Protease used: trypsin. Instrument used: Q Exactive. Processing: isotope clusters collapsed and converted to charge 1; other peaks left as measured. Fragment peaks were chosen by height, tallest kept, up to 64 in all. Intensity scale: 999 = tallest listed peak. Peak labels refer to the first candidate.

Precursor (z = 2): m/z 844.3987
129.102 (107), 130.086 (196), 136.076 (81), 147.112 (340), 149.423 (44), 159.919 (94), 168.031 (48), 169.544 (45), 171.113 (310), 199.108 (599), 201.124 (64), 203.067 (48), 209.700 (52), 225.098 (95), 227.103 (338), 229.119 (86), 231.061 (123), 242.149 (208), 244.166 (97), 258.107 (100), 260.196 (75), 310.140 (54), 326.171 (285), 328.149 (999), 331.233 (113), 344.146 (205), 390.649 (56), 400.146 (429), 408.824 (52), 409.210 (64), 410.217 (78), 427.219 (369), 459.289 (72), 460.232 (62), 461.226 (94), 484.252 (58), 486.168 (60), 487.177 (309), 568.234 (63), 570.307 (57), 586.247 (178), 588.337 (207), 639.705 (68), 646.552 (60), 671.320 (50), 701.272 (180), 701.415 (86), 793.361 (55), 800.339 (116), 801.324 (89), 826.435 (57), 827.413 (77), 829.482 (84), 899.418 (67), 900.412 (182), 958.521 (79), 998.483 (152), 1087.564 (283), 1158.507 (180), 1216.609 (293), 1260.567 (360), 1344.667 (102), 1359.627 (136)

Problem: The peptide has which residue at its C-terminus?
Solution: The residue is lysine (K).

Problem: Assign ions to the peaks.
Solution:
mz,ion
129.102,y1-H2O
130.086,y1-NH3
147.112,y1
203.067,a2
231.061,b2
260.196,y2
331.233,y3
344.146,b3
459.289,y4
588.337,y5
701.415,y6
829.482,y7
958.521,y8
1087.564,y9
1216.609,y10
1344.667,y11

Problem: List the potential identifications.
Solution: DDLQEEEQIEQAIK (90%)